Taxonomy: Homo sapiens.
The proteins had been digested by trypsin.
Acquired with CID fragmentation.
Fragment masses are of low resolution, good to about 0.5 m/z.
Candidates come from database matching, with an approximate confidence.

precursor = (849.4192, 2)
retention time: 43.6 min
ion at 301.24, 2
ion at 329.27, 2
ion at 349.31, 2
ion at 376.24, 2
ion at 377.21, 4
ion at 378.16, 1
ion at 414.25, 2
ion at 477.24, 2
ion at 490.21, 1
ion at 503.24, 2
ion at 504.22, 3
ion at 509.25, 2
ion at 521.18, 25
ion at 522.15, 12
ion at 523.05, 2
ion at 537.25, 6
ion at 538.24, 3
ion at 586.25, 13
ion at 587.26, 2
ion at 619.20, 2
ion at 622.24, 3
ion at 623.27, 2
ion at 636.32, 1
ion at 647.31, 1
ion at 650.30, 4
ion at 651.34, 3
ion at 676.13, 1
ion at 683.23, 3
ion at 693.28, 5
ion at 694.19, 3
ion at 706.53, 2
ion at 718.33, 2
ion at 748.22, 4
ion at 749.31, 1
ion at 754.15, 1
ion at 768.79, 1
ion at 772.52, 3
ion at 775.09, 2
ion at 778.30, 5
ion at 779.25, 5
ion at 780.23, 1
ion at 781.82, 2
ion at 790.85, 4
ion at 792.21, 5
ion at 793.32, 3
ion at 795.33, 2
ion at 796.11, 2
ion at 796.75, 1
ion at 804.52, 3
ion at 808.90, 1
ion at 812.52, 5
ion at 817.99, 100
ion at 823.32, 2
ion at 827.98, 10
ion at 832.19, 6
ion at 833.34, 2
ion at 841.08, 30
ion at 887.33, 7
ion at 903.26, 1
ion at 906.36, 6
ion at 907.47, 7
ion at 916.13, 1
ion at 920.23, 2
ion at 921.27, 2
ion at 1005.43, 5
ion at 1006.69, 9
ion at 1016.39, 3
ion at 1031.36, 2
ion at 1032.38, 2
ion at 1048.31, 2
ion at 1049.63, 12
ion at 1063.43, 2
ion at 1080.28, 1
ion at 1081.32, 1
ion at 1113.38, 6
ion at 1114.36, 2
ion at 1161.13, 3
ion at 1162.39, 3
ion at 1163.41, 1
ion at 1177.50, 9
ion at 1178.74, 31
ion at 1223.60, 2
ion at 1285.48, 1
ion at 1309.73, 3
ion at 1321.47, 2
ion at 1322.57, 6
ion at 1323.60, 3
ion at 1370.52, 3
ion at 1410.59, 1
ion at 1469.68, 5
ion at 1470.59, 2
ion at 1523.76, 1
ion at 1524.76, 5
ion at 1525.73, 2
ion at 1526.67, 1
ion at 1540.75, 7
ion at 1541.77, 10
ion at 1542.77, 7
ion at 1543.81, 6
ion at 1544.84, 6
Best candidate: (tmt)-FC(cam)IQQVGDMTNR 0.99
Theoretical neutral mass: 1696.8228 Da
Intensity explained: 22%
Protein match: Receptor-type tyrosine-protein phosphatase alpha (PTPRA, P18433)
Position in protein: 383-394
Measured neutral mass: 1696.824 Da
Explained peaks: 377.21 is b1, 378.16 is b1 isotope, 504.22 is y4-NH3, 521.18 is y4, 537.25 is b2, 538.24 is b2 isotope, 622.24 is a3, 650.30 is b3, 693.28 is y6, 778.30 is b4, 792.21 is y7, 793.32 is y7 isotope, 841.08 is prec-NH3++, 906.36 is b5, 1005.43 is b6, 1177.50 is b8